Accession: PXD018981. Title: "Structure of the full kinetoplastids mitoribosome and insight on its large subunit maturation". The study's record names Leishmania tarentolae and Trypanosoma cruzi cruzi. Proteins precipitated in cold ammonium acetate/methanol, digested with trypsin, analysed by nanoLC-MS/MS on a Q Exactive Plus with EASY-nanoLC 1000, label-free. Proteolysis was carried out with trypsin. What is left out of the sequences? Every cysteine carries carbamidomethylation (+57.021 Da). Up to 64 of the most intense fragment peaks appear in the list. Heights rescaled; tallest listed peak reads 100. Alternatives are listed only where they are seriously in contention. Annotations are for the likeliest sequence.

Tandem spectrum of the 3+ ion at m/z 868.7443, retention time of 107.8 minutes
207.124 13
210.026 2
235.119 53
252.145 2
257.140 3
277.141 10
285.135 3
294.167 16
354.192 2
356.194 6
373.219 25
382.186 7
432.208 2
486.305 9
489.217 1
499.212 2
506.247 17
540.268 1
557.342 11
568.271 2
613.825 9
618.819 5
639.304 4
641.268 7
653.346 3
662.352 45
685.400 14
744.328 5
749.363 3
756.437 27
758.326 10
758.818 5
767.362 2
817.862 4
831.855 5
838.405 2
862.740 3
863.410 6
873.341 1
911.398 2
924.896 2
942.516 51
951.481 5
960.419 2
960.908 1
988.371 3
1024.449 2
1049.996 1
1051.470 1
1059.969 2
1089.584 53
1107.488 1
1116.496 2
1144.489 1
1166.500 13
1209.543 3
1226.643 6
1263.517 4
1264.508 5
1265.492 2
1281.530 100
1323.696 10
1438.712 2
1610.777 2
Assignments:
* 1281.530 = b12
* 1089.584 = y9
* 235.119 = internal-PH
* 942.516 = y8
* 662.352 = y11²⁺
* 756.437 = y7
* 373.219 = y3
* 506.247 = b4
* 294.167 = b2
* 685.400 = y6
* 1166.500 = b11
* 207.124 = internal-PH-CO
* 557.342 = y5
* 277.141 = b2-NH3
* 1323.696 = y11
* 758.326 = b14²⁺
* 613.825 = y10²⁺
* 486.305 = y4
* 641.268 = b12²⁺
* 382.186 = internal-PHF
* 1226.643 = y10
* 863.410 = b8
* 356.194 = y3-NH3
* 831.855 = b15²⁺
* 1264.508 = b12-NH3
* 1263.517 = b12-H2O
* 639.304 = internal-PHFWA
* 653.346 = y11-H2O²⁺
* 285.135 = internal-HF
* 862.740 = p-H2O³⁺
* 749.363 = b7
* 257.140 = internal-HF-CO
* 432.208 = b8²⁺
* 960.419 = b17²⁺
* 1059.969 = b19²⁺
* 1610.777 = y14
* 1116.496 = b20²⁺
* 767.362 = internal-PHFWAQ
* 1438.712 = y12
* 568.271 = internal-PHFW
* 924.896 = b16²⁺
* 1024.449 = b18²⁺
* 1051.470 = b10
* 1049.996 = y19²⁺
* 489.217 = b4-NH3
Candidates:
#1 HRPDGSVNMGDDPHFWAQALPTR [confident, 99%]
Mods: none
Monoisotopic mass: 2603.2088 Da
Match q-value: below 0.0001
Protein's organism: Leishmania tarentolae